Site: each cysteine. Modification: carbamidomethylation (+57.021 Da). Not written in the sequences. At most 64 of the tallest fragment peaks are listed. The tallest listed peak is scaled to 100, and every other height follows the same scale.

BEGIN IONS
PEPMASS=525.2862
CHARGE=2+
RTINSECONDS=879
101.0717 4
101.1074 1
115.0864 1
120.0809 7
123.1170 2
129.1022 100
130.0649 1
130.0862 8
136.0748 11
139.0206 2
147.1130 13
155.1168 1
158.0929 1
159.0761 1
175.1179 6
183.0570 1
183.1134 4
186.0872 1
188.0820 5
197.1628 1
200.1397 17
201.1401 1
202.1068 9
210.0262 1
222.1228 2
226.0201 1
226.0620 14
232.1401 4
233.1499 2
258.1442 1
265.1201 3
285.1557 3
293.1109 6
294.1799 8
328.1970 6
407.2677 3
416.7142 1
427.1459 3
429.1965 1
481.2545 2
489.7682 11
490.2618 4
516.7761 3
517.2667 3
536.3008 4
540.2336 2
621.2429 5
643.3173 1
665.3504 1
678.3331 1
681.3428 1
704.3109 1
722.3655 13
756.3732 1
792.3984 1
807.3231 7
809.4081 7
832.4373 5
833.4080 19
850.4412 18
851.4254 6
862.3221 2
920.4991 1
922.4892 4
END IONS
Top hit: AKQGEELFK - near certain, 99%
Calculated mass: 1048.5553 Da; Error: +2.4 ppm; Neutral mass: 1048.558 Da
Peak labels: imm. Q at 101.07, imm. K at 101.11, imm. F at 120.08, y1-H2O at 129.10, y1-NH3 at 130.09, y1 at 147.11, b2-NH3 at 183.11, b2 at 200.14, y2 at 294.18, b3 at 328.20, y3 at 407.27, y7-H2O(2+) at 416.71, int(GEEL) at 429.20, y8-NH3(2+) at 481.25, y8(2+) at 489.77, precursor-NH3(2+) at 516.78, y4 at 536.30, b6 at 643.32, y5 at 665.35, y6 at 722.37, y7-NH3 at 833.41, y7 at 850.44

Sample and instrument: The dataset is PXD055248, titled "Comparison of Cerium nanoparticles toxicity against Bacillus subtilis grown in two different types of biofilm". Organism of origin: Bacillus subtilis. Experimental condition: strain: NCIB3610. Cleaved with trypsin. Recorded on Q Exactive.